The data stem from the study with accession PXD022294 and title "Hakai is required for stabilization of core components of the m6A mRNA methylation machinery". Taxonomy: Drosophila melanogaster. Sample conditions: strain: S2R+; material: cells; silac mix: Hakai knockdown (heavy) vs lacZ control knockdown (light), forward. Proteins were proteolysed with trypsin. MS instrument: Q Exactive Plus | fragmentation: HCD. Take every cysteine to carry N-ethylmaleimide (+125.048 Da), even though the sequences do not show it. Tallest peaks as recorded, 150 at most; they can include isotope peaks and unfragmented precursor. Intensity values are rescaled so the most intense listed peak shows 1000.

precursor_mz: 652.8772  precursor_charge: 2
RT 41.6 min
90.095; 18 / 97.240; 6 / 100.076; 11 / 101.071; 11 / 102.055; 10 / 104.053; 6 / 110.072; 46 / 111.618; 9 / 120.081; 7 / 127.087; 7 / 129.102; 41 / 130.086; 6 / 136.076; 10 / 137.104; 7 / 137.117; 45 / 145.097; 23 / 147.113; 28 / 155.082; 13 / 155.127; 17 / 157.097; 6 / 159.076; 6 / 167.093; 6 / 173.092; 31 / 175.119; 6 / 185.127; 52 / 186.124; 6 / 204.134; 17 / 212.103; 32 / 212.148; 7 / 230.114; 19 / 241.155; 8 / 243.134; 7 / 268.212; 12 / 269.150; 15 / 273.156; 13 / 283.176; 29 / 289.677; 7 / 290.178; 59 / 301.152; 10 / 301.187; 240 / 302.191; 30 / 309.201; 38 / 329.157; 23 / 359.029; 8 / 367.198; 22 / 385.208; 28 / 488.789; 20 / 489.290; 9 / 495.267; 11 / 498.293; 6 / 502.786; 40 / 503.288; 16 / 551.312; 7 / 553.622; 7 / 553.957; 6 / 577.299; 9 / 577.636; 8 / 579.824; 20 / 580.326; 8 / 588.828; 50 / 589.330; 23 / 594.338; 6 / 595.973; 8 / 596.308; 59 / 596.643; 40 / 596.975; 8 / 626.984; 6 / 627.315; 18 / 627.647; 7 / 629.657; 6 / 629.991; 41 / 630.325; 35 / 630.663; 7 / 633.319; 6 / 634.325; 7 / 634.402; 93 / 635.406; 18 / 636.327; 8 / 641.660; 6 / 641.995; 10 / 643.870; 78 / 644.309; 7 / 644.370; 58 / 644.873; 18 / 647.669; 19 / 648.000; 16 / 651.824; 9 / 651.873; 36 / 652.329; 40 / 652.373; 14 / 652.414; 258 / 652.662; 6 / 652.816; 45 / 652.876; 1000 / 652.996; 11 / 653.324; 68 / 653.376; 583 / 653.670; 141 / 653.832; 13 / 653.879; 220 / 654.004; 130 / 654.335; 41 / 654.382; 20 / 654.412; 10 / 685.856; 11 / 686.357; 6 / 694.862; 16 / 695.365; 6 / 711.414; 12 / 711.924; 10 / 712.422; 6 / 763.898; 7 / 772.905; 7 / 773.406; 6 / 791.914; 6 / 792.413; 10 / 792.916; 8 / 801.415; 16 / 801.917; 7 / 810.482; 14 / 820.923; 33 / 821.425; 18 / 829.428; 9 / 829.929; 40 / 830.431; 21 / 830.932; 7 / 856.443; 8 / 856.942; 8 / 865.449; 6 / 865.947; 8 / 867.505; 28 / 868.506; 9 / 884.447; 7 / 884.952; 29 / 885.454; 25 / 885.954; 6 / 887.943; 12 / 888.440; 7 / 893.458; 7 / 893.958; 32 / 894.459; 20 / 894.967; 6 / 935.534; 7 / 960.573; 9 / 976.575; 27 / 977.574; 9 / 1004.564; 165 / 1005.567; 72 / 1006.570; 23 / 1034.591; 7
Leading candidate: RGDIIGVVGHPGK
Confidence in the match: almost certain
Mass error: +2.9 ppm
Explained intensity: 55%
Bond coverage: 7 of 12
Precursor neutral mass: 1303.740 Da
Residues the ladder does not order: R1-D3, I4-V7
Ion assignments:
prec^2 652.876
prec^2 13C 653.376
y3 301.187
prec^2 13C2 653.879
b10 1004.564
prec-H2O^2 643.870
b10 13C 1005.567
prec-H2O^2 13C 644.370
imm(H) 110.072
y1-H2O 129.102
b10^2 502.786
y3 13C 302.191
y3-H2O 283.176
b9 867.505
y1 147.113
a10 976.575
b3 329.157
b10 13C2 1006.570
b12^2 579.824
prec^2 13C3 654.382
prec-H2O^2 13C2 644.873
y2 204.134
b10^2 13C 503.288
b8 810.482
b7 711.414
y5 495.267
a10 13C 977.574
b9 13C 868.506
b12^2 13C 580.326
b11^2 551.312
y1-NH3 130.086
y6 594.338
y2-H2O 186.124
b7 13C 712.422